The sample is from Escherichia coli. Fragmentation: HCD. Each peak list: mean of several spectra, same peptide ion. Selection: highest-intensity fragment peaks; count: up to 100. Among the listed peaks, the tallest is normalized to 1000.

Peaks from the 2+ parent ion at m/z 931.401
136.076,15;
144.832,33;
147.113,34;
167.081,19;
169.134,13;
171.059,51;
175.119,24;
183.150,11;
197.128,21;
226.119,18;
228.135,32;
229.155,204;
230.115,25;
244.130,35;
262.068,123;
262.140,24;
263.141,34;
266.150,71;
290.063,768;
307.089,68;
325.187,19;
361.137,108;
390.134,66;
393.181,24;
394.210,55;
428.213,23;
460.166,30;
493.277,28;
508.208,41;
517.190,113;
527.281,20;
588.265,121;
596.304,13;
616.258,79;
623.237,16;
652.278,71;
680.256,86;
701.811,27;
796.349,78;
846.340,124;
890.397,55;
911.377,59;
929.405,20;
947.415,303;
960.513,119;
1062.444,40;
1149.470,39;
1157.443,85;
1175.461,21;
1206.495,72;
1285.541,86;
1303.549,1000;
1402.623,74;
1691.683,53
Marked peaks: y1 +K 147.113, y2 +D 262.140, y3 +M 393.181, y4 +D 508.208, y5 +D 623.237, y6 +G 680.256, y8 +PL 890.397, y9 +G 947.415, y10 +D 1062.444, y11 +S 1149.470, y12 +G 1206.495, y13 +P 1303.549, y13++ 652.278, y14 +V 1402.623, y14++ 701.811, b3 +AGV 228.135, b4 +P 325.187, y2-H2O 244.130, y9-H2O 929.405, y13-H2O 1285.541, int VP-CO 169.134, int VP 197.128
Peptide candidates: {"AGVPC[+31.9898]VPGSDGPLGDDMDK": "98%"}
Monoisotopic mass: 1860.7870 Da | Share of listed intensity explained: 44% | Bonds covered: 15 of 18 | Protein match: Biotin carboxylase (accC, P24182) | Organism: Escherichia coli